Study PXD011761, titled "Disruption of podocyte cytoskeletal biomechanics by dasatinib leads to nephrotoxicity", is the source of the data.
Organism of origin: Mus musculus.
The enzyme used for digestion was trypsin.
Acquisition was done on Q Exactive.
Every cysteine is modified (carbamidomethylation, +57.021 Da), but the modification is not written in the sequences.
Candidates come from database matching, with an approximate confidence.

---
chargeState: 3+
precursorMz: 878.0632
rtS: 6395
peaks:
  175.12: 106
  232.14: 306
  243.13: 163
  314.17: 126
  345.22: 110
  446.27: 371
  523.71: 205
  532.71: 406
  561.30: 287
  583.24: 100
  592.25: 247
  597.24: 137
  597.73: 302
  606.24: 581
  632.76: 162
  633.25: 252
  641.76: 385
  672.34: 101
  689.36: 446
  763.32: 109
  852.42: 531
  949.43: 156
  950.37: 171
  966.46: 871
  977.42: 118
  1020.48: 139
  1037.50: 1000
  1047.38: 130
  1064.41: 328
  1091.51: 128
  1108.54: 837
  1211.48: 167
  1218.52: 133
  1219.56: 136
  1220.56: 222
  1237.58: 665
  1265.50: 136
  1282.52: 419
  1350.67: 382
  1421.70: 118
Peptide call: QMREM[Oxidation]EENFALEAANYQDTIGR [0.55]; or QM[Oxidation]REMEENFALEAANYQDTIGR [0.45]
Positional isomers that this scan does not fully resolve.
Peaks accounted for for the leading candidate:
* 1037.50 = y9
* 966.46 = y8
* 1108.54 = y10
* 1237.58 = y11
* 606.24 = b9++
* 852.42 = y7
* 689.36 = y6
* 1282.52 = b10
* 532.71 = b8++
* 641.76 = b10++
* 1350.67 = y12
* 446.27 = y4
* 1064.41 = b8
* 232.14 = y2
* 597.73 = b9-NH3++
* 561.30 = y5
* 633.25 = b10-NH3++
* 1220.56 = y11-NH3
* 523.71 = b8-H2O++
* 950.37 = b7
* 1211.48 = b9
* 243.13 = internal LE
* 632.76 = b10-H2O++
* 949.43 = y8-NH3
* 1020.48 = y9-NH3
* 597.24 = b9-H2O++
* 1219.56 = y11-H2O
* 1265.50 = b10-NH3
* 1218.52 = b10-CH4SO
* 1047.38 = b8-NH3
* 1091.51 = y10-NH3
* 314.17 = internal ALE
* 1421.70 = y13
* 345.22 = y3
* 175.12 = y1
* 672.34 = y6-NH3